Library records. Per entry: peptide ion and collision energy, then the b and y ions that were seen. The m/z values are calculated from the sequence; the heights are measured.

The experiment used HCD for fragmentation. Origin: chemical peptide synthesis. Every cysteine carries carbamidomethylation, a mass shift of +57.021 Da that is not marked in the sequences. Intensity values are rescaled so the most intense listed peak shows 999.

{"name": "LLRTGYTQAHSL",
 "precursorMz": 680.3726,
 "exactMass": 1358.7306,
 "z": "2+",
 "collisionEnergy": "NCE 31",
 "mass": [110.071, 219.134, 356.193, 467.261, 571.309, 614.825, 623.831, 933.515, 1004.552],
 "RelativeIntensity": [763, 100, 286, 103, 364, 390, 181, 204, 999],
 "ion": ["H immonium", "y2", "y3", "b8^2", "b10^2", "b11^2", "y11^2", "b8", "b9"]}

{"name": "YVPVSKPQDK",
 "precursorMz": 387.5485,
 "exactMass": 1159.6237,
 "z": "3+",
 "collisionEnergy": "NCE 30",
 "mass": [147.113, 263.139, 351.693, 401.227, 449.753, 450.253, 487.251, 702.378, 801.446],
 "RelativeIntensity": [203, 153, 103, 106, 999, 413, 390, 562, 186],
 "ion": ["y1", "b2", "y6^2", "y7^2", "y8^2", "b8^2", "y4", "y6", "y7"]}

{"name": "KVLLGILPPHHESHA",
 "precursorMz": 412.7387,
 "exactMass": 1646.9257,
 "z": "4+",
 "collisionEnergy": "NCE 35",
 "mass": [227.114, 228.171, 272.125, 290.627, 304.475, 314.146, 341.255, 359.157, 407.683, 443.188, 454.339, 456.210, 511.360, 512.752, 580.247, 624.444, 711.417, 717.306, 814.359, 911.412],
 "RelativeIntensity": [119, 22, 4, 43, 88, 102, 124, 333, 400, 53, 33, 999, 299, 65, 161, 274, 12, 68, 125, 26],
 "ion": ["y2", "b2", "y7^3", "y5^2", "y8^3", "y3", "b3", "y6^2", "y7^2", "y4", "b4", "y8^2", "b5", "y9^2", "y5", "b6", "b13^2", "y6", "y7", "y8"]}